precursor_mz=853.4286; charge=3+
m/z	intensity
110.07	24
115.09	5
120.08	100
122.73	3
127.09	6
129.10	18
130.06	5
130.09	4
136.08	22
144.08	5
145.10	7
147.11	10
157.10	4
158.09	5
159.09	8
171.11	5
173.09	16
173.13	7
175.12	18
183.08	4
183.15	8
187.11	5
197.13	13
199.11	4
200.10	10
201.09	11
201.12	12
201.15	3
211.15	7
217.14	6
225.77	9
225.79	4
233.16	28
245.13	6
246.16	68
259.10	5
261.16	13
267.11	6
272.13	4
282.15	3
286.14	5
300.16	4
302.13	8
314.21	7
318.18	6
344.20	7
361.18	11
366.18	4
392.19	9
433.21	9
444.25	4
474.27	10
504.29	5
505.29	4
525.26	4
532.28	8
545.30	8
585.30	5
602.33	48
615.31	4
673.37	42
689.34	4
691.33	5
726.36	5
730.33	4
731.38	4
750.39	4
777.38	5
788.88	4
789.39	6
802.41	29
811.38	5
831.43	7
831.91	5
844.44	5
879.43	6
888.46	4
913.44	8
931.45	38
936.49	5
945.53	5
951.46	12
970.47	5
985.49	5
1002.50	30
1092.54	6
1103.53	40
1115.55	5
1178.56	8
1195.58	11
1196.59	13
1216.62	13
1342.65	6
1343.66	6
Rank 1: FIGDVFANSPFFITAEEAGALDAR (prob. 90%)
Modifications: none
Chemical formula: C118H172N28O36
Calculated monoisotopic mass: 2557.2489 Da
Precursor error: +5.9 ppm
Stretches of unproven order: F1-I2, F6-A7, N8-S9, P10-F11
Annotation: 120.08 is immonium F | 246.16 is y2 | 602.33 is y6 | 673.37 is y7 | 1103.53 is y11 | 931.45 is y9 | 1002.50 is y10 | 802.41 is y8 | 233.16 is a2 | 175.12 is y1 | 173.09 is internal TA | 1216.62 is y12 | 261.16 is b2 | 1196.59 is b11 isotope | 951.46 is b9 | 1195.58 is b11 | 361.18 is y3 | 201.09 is internal AE | 474.27 is y4 | 200.10 is internal AGA | 392.19 is internal PFF | 433.21 is b4 | 532.28 is b5 | 913.44 is y9-H2O | 302.13 is internal TAE | 545.30 is y5 | 1178.56 is b11-NH3 | 145.10 is internal TA-CO | 245.13 is internal PF | 1343.66 is b12 isotope | 1342.65 is b12 | 217.14 is internal PF-CO | 318.18 is b3 | 585.30 is y6-NH3 | 286.14 is internal IGD | 171.11 is internal IG | 158.09 is y1-NH3 | 259.10 is internal EE | 183.08 is internal AE-H2O | 505.29 is internal PFFI | 300.16 is internal ALD | 272.13 is internal GDV | 750.39 is b7

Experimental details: The peptides come from proteins digested with trypsin. The technique used to fragment the peptides was HCD.